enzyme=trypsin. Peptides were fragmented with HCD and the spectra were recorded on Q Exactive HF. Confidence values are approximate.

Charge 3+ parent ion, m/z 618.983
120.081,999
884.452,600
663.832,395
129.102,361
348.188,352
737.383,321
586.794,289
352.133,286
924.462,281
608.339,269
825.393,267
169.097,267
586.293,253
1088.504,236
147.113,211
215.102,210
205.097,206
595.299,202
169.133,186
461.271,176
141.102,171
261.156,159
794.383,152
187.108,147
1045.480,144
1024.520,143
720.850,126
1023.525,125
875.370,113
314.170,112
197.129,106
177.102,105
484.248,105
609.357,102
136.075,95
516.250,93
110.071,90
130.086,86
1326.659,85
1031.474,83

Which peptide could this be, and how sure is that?
APVFNPALGIHEAEMMK (confidence 0.99)

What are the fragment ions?
110.071 -> imm H, 120.081 -> imm F, 129.102 -> y1-H2O, 130.086 -> y1-NH3, 141.102 -> a2, 147.113 -> y1, 169.097 -> b2, 205.097 -> y3++, 595.299 -> y16+++, 663.832 -> y12++, 720.850 -> y13++, 794.383 -> y14++, 875.370 -> y7, 1045.480 -> y9, 1326.659 -> y12